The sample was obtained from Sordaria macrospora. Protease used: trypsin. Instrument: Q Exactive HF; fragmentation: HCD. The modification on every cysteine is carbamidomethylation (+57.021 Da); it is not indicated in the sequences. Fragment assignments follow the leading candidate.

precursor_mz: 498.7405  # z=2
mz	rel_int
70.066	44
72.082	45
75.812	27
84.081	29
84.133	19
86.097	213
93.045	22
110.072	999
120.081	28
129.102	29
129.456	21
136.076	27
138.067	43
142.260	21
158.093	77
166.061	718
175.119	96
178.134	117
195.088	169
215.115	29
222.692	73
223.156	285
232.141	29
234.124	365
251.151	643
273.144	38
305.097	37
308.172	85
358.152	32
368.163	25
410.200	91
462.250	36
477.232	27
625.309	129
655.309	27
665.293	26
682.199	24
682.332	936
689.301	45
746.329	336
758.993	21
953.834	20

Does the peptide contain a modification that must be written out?
Yes. The peptide carries the following: oxidation on M6.

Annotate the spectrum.
86.097 L/I immonium, 110.072 H immonium, 120.081 F immonium, 136.076 Y immonium, 158.093 y1-NH3, 175.119 y1, 195.088 internal HG, 215.115 y2-NH3, 223.156 a2, 232.141 y2, 251.151 b2, 308.172 b3, 358.152 internal HGY, 368.163 internal GYF, 462.250 y4-CH4SO, 625.309 y5-CH4SO, 682.332 y6-CH4SO, 689.301 y5, 746.329 y6

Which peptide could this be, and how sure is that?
{"IHGYFM(ox)GR": "99%"}

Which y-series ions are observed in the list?
y1, y2, y5 and y6.

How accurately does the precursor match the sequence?
Taking 498.7396 as the calculated m/z, the error equals +1.7 ppm.

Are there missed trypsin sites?
Missed cleavages: none.